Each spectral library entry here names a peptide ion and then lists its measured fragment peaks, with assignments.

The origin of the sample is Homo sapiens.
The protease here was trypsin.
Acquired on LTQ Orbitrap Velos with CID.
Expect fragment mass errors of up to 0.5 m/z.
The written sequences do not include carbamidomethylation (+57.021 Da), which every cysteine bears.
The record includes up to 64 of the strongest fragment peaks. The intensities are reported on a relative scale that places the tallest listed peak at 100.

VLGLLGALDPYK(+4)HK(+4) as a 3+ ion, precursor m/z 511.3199
185.20 6 a2
213.13 5 b2
270.27 2
284.30 2
295.23 2
331.50 2
340.47 2
341.24 9
342.27 2
355.24 2
363.29 2
383.28 3 b4
388.54 2
395.43 3
399.33 2
409.35 2
411.26 2
412.10 2
413.05 2
414.11 2
419.34 2
421.41 2
425.26 2
426.28 2
437.33 2
449.49 2
451.23 3
452.30 2
453.41 2
462.12 2
465.29 3
466.30 5
467.36 3
468.33 3
469.64 2
475.05 7
476.19 9
477.37 3
478.37 3
479.41 3
481.21 2
482.28 2
483.31 3
484.40 4
485.24 2
519.15 2
566.50 4
575.39 16 y10^2
576.41 3
589.18 2
594.93 7
651.12 11
651.94 7
652.82 2
658.69 2
659.80 25
660.62 100 y12^2
661.45 19
680.51 2
707.86 2
710.53 2
716.54 8
717.61 10
737.50 2
P(correct): 0.95

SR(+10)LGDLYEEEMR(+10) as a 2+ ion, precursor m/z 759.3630
281.21 5
316.21 34 y2
445.16 8 y3
467.23 7
538.21 7
539.17 85 b5
540.09 13 b5 iso1
574.19 20 y4
575.19 5 y4 iso1
612.15 6
652.16 10 b6
685.34 9
688.60 5
703.27 11 y5
706.48 10
707.32 6
708.26 6
709.41 5
714.39 6
715.47 6
716.71 8
718.11 6
723.55 6
724.29 11
725.43 5
726.54 11
727.50 6
728.52 11
729.55 6
732.80 13
815.34 12 b7
816.36 5 b7 iso1
830.38 5
842.47 6
849.30 6 y6-NH3
866.29 26 y6
867.28 9 y6 iso1
871.10 5
913.24 5
916.36 7 a8
944.35 24 b8
945.42 10 b8 iso1
978.28 12
979.32 100 y7
980.31 40 y7 iso1
981.31 9
995.69 6
1013.22 5
1073.30 19 b9
1074.42 11 b9 iso1
1094.39 7 y8
1151.44 16 y9
1152.39 8 y9 iso1
1174.46 12 a10
1175.32 8
1184.49 6 b10-H2O
1201.67 7
1202.38 39 b10
1203.41 28 b10 iso1
1204.50 6
1264.42 22 y10
1265.38 9 y10 iso1
1333.42 8 b11
1334.48 6 b11 iso1
P(correct): 0.99

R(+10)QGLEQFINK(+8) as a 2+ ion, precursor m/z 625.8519
234.09 22
252.18 15
269.32 36 y2
306.38 11
382.16 15 y3
426.24 11
465.21 13 b4
512.07 25
529.27 20 y4
534.35 15
555.92 17
568.46 14
580.46 13
582.23 14
585.09 12
588.37 23
590.51 94
591.28 33
592.50 14
593.33 22
594.31 80 b5
595.29 34 b5 iso1
596.00 13
596.89 18
597.81 62
598.94 38
599.58 53
646.04 12
652.17 16
657.36 11 y5
694.59 22
711.50 13
712.59 11
719.00 12
721.44 21
722.38 54 b6
723.34 33 b6 iso1
736.45 14
741.61 11
746.19 14
752.71 14
835.61 11
836.45 19
837.40 16
841.46 21
842.53 18
852.40 11 b7-NH3
868.30 11
869.37 78 b7
870.40 44 b7 iso1
871.33 14
922.50 11
953.53 13
954.49 36
955.47 19
981.59 20
982.43 100 b8
983.41 68 b8 iso1
984.47 19
1068.54 12 a9
1096.50 35 b9
1097.53 38
1098.50 14
1114.43 12
P(correct): 0.99